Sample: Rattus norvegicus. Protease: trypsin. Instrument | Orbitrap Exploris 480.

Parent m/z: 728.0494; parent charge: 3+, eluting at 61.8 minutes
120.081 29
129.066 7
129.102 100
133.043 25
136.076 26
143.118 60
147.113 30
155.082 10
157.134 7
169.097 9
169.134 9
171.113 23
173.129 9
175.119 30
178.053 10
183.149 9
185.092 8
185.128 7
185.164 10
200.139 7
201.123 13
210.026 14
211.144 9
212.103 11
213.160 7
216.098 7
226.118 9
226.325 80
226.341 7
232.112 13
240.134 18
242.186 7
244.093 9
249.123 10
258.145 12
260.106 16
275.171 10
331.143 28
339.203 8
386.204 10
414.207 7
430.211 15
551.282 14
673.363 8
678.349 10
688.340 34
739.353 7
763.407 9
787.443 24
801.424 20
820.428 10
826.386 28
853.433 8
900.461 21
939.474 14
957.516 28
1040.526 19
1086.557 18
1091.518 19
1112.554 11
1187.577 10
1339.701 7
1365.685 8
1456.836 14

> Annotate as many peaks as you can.
120.081 F immonium, 129.102 y1-H2O, 133.043 C(cam) immonium, 143.118 a2, 147.113 y1, 171.113 b2, 258.145 y2-NH3, 275.171 y2, 331.143 b3, 386.204 y3-H2O, 430.211 b4, 551.282 y4, 688.340 y5, 801.424 y6, 820.428 y15++, 900.461 b9, 957.516 y8, 1086.557 y9, 1339.701 y12

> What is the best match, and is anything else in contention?
AVC[+57.0215]VLKGDGPVQ[+0.9840]GVIHFEQK - 99%

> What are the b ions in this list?
b2, b3, b4 and b9.